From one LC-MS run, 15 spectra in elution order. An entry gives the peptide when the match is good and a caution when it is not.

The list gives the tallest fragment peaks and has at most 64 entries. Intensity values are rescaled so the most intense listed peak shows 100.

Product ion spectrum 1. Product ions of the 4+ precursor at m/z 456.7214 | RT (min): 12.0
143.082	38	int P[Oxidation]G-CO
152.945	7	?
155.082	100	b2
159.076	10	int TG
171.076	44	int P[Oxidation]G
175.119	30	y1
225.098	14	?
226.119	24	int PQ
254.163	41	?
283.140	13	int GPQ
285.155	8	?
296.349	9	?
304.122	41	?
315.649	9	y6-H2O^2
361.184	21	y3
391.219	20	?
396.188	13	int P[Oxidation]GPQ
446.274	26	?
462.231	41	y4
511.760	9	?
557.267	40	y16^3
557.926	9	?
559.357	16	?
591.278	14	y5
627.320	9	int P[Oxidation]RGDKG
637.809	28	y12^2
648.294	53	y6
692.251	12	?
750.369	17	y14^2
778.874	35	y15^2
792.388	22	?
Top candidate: GPP[Oxidation]GPQGP[Oxidation]RGDKGETGER
Confidence: 0.65

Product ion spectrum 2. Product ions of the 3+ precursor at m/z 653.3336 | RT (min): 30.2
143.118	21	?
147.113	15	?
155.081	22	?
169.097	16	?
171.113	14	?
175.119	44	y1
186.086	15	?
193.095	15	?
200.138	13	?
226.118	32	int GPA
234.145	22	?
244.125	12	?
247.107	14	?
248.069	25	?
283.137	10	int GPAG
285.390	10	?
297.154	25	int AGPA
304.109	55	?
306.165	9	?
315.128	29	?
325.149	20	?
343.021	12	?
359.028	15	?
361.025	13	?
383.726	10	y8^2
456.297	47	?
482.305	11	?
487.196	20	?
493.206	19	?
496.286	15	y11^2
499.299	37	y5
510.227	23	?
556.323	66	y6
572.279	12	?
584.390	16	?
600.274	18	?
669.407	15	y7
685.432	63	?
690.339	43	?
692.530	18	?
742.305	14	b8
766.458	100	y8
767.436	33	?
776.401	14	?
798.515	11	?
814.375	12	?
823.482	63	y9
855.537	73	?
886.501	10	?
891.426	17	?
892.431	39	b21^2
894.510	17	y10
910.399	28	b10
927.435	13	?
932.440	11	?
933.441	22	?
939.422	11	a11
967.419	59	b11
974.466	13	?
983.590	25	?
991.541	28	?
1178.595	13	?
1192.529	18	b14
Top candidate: SGD[Dehydrated]RGETGPAGPAGPIGPVGAR
Confidence: 0.15
Other contenders: S[Dehydrated]GDRGETGPAGPAGPIGPVGAR [0.10]; SGDRGET[Dehydrated]GPAGPAGPIGPVGAR [0.10]; SGDRGE[Dehydrated]TGPAGPAGPIGPVGAR [0.05]
Too few site-determining ions to place the modification firmly.

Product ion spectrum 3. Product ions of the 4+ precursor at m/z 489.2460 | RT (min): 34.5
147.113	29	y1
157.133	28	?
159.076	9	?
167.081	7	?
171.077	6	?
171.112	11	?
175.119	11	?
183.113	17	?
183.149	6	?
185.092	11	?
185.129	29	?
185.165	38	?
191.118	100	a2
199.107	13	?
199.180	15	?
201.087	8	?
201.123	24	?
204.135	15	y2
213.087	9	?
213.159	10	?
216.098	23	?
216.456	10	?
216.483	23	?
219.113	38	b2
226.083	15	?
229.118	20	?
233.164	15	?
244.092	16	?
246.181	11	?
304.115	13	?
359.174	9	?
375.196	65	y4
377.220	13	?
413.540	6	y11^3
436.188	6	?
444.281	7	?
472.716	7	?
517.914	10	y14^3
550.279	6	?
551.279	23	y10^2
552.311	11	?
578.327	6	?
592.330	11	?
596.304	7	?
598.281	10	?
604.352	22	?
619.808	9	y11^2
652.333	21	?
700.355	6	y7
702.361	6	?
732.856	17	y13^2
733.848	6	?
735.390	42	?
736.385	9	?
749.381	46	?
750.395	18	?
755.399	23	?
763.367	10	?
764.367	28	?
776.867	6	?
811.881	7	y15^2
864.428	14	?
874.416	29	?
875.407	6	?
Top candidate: AFLASPEHMNRPIN[Deamidated]GNGK
Confidence: 0.90
Species: Bos taurus | Stretches of unproven order: A1-F2, P6-E7, M9-R11, P12-N14, G15-N16

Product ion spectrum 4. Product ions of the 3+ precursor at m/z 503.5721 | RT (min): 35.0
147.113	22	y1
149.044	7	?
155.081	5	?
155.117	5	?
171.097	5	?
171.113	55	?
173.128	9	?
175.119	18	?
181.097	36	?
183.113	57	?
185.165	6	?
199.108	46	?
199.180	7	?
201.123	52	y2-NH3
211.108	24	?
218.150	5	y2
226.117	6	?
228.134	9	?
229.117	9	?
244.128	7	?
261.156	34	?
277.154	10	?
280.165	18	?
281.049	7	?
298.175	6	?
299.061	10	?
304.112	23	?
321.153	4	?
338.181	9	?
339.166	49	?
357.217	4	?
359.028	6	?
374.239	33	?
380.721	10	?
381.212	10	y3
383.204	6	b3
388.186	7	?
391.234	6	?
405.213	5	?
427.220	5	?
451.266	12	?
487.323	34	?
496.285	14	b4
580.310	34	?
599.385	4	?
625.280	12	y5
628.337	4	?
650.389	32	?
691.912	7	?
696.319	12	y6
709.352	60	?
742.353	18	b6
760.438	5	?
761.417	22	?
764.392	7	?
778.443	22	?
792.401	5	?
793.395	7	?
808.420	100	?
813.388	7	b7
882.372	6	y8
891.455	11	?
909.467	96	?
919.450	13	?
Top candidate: PREIMDAAEDYAK
Confidence: 0.90
Species: Bos taurus | Stretches of unproven order: P1-E3, E9-D10

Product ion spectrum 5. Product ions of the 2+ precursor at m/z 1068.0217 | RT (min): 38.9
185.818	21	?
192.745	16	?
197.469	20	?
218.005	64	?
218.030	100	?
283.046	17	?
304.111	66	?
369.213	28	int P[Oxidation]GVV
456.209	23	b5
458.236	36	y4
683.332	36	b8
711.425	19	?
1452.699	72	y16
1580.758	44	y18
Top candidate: GEP[Oxidation]GVVGAP[Oxidation]GTAGPSGPSGLPGER
Confidence: 0.30

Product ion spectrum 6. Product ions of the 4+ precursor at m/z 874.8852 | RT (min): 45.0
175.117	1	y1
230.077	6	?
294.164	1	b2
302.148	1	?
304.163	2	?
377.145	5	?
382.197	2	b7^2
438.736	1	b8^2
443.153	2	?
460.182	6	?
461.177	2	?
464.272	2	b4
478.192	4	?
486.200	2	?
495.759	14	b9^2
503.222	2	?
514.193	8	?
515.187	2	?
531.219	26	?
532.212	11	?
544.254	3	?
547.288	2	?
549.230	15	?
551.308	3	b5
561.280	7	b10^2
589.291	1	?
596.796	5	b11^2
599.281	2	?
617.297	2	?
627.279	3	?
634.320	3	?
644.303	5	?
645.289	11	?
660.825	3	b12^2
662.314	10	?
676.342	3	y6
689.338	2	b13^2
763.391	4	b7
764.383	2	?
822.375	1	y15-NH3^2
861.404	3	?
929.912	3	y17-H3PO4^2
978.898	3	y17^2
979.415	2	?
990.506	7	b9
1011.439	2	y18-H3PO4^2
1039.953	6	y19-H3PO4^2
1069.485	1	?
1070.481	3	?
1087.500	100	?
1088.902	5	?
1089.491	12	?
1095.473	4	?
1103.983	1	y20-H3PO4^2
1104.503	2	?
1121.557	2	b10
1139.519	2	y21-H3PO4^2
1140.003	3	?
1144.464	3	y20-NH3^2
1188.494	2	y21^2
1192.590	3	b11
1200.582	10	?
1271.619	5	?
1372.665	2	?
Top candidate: RHGLSPDLNMAQGYS[Phospho]EESEEERGPAPGPSYR
Confidence: 0.40
Other contenders: RHGLSPDLNMAQGYSEES[Phospho]EEERGPAPGPSYR [0.35]; RHGLSPDLNMAQGYSEESEEERGPAPGPS[Phospho]YR [0.05]
Too few site-determining ions to place the modification firmly.

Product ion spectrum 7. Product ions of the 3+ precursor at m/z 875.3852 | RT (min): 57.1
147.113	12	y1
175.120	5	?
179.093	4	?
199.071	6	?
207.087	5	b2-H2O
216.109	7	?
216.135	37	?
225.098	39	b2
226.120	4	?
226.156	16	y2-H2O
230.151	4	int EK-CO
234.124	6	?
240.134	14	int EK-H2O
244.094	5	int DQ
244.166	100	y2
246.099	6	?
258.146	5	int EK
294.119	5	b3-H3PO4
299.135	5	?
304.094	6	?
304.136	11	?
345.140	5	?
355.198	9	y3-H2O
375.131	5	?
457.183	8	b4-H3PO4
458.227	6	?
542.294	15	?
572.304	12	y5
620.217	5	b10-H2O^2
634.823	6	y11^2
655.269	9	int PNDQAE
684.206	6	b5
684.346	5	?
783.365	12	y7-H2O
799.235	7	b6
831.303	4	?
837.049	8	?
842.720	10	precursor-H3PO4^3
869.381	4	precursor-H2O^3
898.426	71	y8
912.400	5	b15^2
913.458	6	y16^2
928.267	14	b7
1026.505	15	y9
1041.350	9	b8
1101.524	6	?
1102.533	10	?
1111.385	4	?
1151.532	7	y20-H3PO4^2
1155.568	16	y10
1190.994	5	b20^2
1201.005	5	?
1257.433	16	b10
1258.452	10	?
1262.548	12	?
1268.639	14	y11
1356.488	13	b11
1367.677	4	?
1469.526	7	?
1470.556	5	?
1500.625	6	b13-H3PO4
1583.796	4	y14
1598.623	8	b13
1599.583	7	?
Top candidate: HSS[Phospho]YEDELSEVLEKPNDQAEPK
Confidence: 0.80
Other contenders: HSSY[Phospho]EDELSEVLEKPNDQAEPK [0.15]
Too few site-determining ions to place the modification firmly.

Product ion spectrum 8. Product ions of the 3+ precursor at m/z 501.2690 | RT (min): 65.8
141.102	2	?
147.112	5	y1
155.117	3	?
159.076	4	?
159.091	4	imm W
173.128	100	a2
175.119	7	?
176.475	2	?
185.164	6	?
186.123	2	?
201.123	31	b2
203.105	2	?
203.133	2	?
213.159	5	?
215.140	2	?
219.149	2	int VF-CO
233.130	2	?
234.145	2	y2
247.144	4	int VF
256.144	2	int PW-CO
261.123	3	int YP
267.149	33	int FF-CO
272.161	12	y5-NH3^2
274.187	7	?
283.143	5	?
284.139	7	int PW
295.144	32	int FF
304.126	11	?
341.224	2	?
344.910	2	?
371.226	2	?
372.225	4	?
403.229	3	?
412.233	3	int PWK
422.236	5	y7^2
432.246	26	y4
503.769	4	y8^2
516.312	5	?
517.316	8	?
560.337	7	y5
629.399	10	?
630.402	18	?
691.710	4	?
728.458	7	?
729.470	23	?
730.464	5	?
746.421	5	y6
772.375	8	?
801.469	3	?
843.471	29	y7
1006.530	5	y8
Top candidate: TVFFYPWKPTSK picked at isotope +1
Confidence: 0.99
Species: Bos taurus | Stretches of unproven order: T1-V2, P9-T10

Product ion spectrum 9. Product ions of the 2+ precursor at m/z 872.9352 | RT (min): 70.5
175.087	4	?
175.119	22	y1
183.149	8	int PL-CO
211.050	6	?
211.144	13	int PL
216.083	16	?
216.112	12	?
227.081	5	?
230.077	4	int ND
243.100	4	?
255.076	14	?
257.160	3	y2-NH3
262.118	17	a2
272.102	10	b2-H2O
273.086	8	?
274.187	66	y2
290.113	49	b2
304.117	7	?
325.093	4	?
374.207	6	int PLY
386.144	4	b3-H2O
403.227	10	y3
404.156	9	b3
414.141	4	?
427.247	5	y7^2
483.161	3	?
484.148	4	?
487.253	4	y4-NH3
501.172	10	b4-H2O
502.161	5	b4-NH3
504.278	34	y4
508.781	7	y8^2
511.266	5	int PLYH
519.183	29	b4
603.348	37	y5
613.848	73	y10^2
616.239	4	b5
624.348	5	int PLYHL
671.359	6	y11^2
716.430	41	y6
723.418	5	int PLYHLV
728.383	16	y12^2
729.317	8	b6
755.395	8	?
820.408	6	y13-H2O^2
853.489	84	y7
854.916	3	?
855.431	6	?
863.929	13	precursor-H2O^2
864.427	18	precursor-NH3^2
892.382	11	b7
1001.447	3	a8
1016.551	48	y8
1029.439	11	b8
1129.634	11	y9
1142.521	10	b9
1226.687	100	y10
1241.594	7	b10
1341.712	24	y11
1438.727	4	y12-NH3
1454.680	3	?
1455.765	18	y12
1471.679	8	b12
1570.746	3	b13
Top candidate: SW[Oxidation]NDPLYHLVTEVR
Confidence: 0.75

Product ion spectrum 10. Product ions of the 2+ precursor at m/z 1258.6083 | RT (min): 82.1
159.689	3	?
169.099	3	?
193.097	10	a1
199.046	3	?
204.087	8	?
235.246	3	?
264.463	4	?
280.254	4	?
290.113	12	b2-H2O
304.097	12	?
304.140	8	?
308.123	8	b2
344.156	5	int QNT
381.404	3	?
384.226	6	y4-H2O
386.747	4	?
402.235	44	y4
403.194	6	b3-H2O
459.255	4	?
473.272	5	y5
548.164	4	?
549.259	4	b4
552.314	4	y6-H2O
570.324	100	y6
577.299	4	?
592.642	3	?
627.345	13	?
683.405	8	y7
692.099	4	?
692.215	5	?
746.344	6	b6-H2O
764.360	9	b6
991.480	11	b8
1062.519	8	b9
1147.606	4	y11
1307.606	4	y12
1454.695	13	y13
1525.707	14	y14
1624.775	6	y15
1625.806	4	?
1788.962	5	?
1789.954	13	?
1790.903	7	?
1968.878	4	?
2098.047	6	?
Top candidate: [Carbamidomethyl]-YSIQNTQVAFC[Carbamidomethyl]FSETIPAPTGK
Confidence: 0.70

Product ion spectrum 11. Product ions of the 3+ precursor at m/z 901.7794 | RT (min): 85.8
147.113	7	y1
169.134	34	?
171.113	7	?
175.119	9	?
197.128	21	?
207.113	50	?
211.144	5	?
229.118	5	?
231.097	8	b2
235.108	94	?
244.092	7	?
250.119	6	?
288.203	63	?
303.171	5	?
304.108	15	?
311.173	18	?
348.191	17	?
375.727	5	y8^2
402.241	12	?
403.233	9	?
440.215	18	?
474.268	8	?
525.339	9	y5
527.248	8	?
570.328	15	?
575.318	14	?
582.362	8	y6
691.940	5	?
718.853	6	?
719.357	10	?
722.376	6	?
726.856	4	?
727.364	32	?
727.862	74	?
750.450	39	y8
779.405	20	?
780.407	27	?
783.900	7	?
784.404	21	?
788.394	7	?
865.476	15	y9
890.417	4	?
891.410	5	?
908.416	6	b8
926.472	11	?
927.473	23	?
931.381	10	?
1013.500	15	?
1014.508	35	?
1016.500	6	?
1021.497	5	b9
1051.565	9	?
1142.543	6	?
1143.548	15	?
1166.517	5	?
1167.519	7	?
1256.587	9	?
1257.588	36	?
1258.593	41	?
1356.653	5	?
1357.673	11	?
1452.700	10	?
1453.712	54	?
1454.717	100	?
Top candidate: TEFTQGMILPTMNGESVDPAGPPALK picked at isotope +2
Confidence: 0.85
Species: Bos taurus | Stretches of unproven order: T1-E2, F3-I8, P10-V17, P19-A20, P22-L25

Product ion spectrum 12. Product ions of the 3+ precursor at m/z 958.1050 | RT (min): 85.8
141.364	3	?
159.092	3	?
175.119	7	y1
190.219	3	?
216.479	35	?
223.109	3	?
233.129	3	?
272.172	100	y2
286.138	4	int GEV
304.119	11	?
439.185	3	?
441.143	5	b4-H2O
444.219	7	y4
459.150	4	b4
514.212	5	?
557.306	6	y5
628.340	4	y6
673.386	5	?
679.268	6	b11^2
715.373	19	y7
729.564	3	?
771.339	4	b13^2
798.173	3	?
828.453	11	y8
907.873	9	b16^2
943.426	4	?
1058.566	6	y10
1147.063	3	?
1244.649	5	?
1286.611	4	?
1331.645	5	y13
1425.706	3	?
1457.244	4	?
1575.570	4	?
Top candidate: C[Pyro-carbamidomethyl]DLSYLHTSHC[Carbamidomethyl]LASGEVMISALGDPR
Confidence: 0.35

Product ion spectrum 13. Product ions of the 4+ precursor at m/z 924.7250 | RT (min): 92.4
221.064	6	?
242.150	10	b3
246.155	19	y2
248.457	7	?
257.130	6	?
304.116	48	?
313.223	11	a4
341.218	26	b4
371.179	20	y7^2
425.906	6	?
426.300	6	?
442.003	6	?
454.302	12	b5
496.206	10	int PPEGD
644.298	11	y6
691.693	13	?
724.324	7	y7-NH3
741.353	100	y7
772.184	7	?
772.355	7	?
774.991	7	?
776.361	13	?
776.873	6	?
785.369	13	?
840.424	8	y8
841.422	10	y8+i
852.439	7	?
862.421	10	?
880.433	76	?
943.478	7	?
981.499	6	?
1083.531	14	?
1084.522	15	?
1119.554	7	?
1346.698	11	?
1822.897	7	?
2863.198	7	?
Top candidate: AGLVIPQESLERPIHLAC[Carbamidomethyl]TASIFDAYVPPEGDAR picked at isotope +3
Confidence: 0.60

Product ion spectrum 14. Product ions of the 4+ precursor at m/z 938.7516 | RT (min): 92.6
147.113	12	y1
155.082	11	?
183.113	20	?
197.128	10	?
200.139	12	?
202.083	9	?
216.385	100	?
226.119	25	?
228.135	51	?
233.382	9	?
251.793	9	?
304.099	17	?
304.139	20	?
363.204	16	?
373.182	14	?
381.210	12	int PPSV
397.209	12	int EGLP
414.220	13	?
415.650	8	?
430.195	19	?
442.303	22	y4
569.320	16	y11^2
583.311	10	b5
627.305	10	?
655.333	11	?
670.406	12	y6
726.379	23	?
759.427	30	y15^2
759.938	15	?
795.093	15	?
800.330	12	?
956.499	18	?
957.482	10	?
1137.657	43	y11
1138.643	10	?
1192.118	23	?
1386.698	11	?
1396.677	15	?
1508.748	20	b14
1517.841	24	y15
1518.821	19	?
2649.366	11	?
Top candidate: DEKPLPLDTAEEGLPSTAAQVAPPSVPGLEAEVPVVK picked at isotope +1
Confidence: 0.60

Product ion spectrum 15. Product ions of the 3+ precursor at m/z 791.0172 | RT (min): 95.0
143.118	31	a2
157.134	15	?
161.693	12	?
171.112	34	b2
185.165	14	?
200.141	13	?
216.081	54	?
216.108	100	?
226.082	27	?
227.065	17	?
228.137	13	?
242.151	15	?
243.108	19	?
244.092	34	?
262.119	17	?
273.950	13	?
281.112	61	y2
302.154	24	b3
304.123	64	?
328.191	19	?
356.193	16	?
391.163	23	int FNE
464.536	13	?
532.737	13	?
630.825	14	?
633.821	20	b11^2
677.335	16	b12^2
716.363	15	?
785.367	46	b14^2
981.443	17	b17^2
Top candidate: AVMVSHYIHDLSSEMFNEFD
Confidence: 0.90
Stretches of unproven order: A1-V2, V4-L11, S13-E14, M15-N17, F19-D20

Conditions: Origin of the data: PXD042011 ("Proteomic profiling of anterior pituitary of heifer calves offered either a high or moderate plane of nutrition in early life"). Organism: Bos taurus. Frozen pituitary tissue was bead-homogenised and the protein extracted, then digested with the PreOmics iST kit. Label-free LC-MS/MS used an M-Class UPLC coupled to a Q Exactive HF-X in random order. Proteins were quantified with MaxQuant. Protease: trypsin. Dissociation method: HCD.